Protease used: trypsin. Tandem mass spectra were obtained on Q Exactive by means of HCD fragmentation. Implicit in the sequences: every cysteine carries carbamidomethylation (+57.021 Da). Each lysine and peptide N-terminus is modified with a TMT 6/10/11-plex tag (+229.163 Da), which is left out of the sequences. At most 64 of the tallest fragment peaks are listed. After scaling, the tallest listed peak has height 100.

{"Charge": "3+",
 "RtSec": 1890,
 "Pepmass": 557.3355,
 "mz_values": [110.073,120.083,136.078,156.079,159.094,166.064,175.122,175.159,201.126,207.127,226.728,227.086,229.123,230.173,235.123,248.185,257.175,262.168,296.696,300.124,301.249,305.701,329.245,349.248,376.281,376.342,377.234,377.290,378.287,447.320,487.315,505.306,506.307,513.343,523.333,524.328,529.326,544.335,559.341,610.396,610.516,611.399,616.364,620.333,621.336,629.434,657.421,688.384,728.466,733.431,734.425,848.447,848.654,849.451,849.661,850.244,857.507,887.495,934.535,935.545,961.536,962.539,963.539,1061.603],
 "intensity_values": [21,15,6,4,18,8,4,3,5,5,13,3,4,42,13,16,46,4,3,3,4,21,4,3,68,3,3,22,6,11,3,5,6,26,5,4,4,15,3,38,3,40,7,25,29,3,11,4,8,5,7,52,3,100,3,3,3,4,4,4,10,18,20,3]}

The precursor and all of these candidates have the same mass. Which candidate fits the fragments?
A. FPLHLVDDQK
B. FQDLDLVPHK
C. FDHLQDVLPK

(B)

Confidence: 99%
Interpreted peaks: {"110.073": "imm(H)", "120.083": "imm(F)", "230.173": "whole tag", "257.175": "y2++", "305.701": "y3++", "349.248": "a1", "376.281": "y1", "377.290": "y1 M+1", "378.287": "y1 M+2", "505.306": "b2", "513.343": "y2", "610.396": "y3", "620.333": "b3", "848.447": "b5", "961.536": "b6"}